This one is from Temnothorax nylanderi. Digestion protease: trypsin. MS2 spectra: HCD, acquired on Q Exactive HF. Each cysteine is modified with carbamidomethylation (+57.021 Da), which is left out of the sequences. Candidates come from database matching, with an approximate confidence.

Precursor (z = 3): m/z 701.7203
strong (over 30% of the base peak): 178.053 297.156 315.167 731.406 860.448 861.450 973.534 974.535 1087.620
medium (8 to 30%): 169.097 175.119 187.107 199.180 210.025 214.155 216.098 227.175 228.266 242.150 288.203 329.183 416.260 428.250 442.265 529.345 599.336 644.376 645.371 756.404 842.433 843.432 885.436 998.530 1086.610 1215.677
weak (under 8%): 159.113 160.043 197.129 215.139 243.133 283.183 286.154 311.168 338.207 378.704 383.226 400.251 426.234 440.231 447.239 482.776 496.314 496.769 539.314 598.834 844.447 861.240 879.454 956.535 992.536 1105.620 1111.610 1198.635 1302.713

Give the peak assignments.
175.119 y1 | 288.203 y2 | 756.404 y6 | 378.704 y6 2+ | 885.436 y7 | 998.530 y8 | 1111.610 y9 | 169.097 b2 | 426.234 b4 | 879.454 b8 | 440.231 b8 2+ | 992.536 b9 | 496.769 b9 2+ | 1105.620 b10 | 861.450 b8-H2O | 974.535 b9-H2O | 1087.620 b10-H2O | 311.168 internal-AEK-H2O | 329.183 internal-AEK

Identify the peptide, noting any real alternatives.
PAEKPEQVLLIEPQNELR
Confidence: almost certain, 99%